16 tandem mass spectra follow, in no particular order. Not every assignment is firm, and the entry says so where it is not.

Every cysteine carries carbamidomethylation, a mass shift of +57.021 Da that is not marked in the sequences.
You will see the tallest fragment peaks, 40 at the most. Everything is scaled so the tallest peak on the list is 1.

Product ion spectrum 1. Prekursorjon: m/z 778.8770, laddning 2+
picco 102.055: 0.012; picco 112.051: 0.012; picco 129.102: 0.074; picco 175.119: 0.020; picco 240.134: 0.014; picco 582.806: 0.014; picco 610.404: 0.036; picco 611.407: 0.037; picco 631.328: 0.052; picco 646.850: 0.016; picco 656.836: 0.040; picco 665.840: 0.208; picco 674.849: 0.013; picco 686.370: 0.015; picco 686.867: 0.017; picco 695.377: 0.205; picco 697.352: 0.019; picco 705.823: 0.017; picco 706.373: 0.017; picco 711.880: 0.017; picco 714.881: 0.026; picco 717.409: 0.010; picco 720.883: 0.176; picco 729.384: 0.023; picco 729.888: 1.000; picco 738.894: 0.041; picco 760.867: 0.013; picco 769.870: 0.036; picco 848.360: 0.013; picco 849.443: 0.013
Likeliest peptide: unknown
Measured neutral mass: 1555.739 Da

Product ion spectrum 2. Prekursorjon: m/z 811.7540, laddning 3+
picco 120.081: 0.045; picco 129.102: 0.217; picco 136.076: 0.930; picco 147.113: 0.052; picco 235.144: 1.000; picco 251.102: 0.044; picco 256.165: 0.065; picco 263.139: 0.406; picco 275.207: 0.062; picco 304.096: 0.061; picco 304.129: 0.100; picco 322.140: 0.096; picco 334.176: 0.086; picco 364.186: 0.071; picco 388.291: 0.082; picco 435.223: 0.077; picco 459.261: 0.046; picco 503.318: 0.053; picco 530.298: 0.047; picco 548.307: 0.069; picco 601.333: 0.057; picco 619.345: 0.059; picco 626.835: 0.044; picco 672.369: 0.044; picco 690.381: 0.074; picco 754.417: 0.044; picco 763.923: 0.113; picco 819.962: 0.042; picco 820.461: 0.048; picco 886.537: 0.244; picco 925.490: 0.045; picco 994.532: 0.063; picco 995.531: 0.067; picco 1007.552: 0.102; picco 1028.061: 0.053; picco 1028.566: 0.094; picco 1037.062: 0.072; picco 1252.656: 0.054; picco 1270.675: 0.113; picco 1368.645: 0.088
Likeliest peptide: no confident match
Measured neutral mass: 2432.240 Da

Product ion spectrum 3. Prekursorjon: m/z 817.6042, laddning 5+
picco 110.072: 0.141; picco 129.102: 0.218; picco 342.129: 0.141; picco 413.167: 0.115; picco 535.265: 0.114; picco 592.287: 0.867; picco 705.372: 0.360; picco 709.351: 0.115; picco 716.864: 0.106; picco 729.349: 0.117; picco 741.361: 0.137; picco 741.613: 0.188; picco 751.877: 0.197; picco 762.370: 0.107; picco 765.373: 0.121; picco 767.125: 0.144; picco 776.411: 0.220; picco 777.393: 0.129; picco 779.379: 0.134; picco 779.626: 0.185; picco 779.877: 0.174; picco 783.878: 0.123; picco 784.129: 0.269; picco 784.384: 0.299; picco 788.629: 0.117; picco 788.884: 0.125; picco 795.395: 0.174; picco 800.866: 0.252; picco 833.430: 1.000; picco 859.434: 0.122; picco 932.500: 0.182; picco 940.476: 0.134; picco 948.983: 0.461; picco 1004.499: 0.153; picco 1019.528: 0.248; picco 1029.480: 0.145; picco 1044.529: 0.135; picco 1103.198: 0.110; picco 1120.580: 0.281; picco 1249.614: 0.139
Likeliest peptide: unassigned
Measured neutral mass: 4082.985 Da

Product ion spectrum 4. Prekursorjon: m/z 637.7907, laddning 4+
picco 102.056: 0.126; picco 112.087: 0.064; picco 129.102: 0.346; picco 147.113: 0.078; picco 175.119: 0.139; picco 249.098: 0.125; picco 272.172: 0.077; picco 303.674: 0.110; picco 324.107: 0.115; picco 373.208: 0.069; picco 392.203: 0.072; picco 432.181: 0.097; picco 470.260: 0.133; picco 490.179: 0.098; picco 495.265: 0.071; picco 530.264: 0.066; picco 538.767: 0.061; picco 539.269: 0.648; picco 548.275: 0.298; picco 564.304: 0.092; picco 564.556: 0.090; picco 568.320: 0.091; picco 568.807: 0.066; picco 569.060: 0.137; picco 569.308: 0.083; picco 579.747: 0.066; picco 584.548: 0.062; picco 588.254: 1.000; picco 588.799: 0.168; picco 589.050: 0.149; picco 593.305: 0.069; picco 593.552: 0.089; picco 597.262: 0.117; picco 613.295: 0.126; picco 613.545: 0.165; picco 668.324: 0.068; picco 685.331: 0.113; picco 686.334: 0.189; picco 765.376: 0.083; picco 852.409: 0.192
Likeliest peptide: no confident match
Measured neutral mass: 2547.134 Da

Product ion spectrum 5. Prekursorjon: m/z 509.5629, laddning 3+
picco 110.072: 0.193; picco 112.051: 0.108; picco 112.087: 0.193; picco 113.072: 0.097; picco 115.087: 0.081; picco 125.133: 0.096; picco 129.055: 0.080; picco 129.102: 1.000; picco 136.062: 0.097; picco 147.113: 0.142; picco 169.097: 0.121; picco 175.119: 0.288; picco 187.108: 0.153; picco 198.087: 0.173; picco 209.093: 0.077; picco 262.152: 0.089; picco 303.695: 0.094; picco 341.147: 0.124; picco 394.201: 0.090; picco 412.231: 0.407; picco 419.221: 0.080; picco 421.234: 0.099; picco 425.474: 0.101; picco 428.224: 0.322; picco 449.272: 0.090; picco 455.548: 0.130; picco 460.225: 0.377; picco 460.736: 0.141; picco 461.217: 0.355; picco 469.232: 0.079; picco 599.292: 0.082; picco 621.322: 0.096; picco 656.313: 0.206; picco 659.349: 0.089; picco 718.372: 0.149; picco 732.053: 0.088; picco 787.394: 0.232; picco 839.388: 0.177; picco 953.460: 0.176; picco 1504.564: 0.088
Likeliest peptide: not identified
Measured neutral mass: 1525.667 Da

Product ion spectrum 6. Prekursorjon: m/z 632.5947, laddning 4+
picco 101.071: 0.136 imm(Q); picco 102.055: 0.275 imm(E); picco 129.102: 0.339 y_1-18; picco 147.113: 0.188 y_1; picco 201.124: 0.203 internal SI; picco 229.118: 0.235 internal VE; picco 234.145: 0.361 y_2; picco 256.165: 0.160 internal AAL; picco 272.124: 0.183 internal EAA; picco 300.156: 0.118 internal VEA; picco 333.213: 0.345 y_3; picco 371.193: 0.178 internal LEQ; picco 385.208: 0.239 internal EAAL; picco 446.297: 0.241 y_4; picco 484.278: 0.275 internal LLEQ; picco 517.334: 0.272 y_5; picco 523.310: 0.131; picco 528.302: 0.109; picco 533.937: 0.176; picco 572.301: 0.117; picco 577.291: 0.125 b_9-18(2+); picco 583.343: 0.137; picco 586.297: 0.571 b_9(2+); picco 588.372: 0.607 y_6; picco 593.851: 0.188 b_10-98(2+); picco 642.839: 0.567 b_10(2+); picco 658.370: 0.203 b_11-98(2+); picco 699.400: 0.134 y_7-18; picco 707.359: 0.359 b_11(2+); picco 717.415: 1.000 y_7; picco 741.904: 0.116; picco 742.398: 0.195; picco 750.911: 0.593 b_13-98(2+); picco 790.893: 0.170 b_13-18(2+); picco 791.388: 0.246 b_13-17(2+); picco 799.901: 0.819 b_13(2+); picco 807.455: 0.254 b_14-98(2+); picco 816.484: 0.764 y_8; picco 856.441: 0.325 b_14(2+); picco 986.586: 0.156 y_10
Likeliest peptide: KRSIKYDS[Phospho]LLEQGLVEAALVSK
Match confidence: likely, 75%
Next best: KRS[Phospho]IKYDSLLEQGLVEAALVSK [long shot, 25%]
Localization is not certain.
Source protein: Histone-lysine N-methyltransferase NSD2 (NSD2, O96028)
Measured neutral mass: 2526.350 Da

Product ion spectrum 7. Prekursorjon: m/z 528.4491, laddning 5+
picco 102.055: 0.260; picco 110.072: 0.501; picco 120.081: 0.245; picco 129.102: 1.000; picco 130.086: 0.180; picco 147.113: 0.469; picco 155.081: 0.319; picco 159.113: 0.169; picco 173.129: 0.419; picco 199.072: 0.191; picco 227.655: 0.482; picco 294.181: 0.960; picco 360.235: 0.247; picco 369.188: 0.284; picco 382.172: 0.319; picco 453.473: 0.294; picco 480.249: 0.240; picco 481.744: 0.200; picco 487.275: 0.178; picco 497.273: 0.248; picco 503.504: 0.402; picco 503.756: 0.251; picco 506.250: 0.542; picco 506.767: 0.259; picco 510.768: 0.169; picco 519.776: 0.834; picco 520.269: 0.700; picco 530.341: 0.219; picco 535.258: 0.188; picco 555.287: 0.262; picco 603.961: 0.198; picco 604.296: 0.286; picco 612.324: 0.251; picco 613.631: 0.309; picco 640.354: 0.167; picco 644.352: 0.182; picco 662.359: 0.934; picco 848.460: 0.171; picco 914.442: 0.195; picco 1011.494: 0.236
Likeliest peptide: no reliable match
Measured neutral mass: 2637.209 Da

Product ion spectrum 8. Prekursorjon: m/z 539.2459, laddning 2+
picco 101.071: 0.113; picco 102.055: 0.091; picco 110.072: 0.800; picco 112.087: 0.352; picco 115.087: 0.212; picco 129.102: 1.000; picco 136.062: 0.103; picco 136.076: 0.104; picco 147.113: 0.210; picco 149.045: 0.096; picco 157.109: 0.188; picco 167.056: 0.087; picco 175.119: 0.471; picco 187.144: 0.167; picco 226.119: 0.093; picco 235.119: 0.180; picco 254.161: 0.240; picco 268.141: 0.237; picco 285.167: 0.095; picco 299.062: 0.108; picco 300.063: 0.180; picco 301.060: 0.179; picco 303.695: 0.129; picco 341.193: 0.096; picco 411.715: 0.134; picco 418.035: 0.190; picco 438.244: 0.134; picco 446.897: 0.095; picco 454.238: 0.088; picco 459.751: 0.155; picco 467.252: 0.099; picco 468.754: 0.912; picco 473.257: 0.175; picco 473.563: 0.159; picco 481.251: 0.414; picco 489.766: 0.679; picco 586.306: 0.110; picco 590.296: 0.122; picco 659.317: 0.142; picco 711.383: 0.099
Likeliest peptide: no peptide assigned
Measured neutral mass: 1076.477 Da

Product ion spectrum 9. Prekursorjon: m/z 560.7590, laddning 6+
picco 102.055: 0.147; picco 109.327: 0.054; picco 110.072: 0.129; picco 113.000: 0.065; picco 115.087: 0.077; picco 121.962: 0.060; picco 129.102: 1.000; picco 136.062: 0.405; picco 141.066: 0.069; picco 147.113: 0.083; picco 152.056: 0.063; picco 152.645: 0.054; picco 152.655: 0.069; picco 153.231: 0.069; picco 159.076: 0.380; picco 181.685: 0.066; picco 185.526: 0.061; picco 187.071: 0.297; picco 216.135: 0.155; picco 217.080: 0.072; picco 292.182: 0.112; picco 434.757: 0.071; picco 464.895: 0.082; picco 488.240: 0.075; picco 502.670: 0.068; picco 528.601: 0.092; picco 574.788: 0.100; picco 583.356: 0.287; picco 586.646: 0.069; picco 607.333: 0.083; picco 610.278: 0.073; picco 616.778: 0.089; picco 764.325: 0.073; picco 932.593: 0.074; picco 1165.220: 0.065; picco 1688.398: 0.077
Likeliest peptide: no confident match
Measured neutral mass: 3358.510 Da

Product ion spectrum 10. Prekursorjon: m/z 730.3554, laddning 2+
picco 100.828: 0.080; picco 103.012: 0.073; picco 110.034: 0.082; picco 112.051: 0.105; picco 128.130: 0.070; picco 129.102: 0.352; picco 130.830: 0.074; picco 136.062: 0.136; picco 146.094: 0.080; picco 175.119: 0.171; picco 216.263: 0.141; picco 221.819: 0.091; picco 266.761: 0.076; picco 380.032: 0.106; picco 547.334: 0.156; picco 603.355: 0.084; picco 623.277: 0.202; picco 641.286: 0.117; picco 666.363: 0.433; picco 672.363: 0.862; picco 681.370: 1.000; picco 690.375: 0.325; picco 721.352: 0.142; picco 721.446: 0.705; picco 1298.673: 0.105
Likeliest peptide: unknown
Measured neutral mass: 1458.696 Da

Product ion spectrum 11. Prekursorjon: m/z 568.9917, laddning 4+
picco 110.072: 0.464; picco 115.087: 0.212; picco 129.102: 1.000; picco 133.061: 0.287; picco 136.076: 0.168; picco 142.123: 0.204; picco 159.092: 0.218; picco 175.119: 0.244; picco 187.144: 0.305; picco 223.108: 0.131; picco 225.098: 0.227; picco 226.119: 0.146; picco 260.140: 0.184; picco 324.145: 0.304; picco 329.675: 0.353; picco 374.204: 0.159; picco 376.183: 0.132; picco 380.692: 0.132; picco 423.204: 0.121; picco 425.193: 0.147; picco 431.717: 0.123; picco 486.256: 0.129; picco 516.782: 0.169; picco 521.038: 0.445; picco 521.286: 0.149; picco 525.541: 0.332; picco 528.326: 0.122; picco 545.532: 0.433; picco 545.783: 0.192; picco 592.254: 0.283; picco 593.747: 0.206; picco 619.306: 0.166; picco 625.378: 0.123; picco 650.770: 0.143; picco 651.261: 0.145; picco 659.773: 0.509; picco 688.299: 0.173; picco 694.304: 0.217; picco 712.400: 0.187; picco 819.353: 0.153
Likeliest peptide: no peptide assigned
Measured neutral mass: 2271.938 Da

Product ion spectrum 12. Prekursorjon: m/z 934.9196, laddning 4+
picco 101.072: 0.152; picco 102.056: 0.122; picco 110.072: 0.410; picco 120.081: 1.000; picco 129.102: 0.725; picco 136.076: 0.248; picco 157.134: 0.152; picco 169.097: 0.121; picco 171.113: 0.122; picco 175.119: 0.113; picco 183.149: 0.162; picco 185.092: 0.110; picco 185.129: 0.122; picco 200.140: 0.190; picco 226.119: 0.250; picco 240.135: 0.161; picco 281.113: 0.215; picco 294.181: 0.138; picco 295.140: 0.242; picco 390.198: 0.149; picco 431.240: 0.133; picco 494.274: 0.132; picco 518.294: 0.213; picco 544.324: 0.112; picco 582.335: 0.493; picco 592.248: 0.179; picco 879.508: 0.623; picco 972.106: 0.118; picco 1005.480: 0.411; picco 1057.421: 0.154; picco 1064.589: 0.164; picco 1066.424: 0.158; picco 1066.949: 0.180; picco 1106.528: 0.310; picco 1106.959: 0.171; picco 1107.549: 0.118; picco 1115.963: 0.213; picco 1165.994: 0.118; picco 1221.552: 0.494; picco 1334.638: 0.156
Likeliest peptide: no reliable match
Measured neutral mass: 3735.649 Da

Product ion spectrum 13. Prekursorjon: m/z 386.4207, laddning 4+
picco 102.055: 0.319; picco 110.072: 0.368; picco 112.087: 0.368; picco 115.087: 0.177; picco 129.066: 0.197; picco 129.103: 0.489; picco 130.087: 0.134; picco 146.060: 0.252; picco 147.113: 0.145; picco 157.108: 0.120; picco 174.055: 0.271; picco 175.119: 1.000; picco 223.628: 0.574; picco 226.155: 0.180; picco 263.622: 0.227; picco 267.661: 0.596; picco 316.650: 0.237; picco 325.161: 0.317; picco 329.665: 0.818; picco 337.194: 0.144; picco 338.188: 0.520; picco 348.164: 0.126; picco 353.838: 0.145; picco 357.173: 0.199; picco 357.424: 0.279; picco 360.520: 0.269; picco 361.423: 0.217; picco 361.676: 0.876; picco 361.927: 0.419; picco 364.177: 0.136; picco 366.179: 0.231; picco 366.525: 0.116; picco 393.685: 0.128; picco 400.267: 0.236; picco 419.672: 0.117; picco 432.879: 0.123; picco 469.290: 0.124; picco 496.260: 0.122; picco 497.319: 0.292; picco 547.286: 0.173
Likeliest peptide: no confident match
Measured neutral mass: 1541.654 Da

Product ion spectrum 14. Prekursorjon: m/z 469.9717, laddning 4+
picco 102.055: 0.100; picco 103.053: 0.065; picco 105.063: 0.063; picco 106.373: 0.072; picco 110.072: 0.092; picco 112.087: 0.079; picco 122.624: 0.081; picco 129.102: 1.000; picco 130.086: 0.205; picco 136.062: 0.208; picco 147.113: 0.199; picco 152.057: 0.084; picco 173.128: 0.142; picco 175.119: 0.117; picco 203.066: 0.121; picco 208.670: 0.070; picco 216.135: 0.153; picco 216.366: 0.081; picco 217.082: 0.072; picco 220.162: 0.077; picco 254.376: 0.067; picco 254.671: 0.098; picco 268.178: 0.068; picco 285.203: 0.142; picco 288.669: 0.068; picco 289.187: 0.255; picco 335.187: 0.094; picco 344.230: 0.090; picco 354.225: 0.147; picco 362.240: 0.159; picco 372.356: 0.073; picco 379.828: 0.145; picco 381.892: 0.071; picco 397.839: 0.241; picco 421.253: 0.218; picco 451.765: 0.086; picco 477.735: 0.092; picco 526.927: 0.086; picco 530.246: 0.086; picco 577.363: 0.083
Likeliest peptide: unidentified
Measured neutral mass: 1875.858 Da

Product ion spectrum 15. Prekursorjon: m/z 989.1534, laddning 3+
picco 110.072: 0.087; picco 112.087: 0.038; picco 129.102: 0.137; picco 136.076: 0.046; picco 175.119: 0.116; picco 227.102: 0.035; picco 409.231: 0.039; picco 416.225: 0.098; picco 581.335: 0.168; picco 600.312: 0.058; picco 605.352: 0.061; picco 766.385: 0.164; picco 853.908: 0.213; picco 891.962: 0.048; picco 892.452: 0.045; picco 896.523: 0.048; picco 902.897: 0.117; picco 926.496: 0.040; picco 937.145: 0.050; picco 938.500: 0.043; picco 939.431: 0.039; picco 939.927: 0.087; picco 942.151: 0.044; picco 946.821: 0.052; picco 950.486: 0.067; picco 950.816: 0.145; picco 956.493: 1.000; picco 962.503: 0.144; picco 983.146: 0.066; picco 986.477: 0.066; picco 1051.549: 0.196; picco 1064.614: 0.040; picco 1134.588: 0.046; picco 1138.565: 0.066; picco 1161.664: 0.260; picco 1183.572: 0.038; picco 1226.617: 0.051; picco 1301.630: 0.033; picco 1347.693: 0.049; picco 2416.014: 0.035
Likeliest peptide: no confident match
Measured neutral mass: 2964.438 Da

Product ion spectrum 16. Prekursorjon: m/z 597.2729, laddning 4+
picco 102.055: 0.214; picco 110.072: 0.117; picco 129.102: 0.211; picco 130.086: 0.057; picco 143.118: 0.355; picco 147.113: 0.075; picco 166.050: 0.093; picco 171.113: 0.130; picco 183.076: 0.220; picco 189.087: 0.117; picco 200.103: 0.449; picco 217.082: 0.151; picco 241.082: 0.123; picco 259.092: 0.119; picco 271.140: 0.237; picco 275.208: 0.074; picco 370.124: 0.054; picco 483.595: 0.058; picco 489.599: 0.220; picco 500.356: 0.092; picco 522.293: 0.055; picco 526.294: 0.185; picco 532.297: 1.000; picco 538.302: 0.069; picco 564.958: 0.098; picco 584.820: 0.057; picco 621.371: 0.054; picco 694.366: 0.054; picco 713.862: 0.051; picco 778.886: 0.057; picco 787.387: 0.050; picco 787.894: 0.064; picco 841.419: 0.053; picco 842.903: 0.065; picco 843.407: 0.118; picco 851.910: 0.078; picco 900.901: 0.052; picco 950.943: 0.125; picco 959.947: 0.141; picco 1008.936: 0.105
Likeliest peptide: not identified
Measured neutral mass: 2385.062 Da

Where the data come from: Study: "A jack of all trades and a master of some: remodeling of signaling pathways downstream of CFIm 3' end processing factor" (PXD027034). The specimen is from Homo sapiens. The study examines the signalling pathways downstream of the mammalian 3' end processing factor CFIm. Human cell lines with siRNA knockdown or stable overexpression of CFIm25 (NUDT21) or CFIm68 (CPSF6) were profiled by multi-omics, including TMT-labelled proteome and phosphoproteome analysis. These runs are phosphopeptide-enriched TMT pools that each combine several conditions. Mass spectrometer used: Q Exactive HF.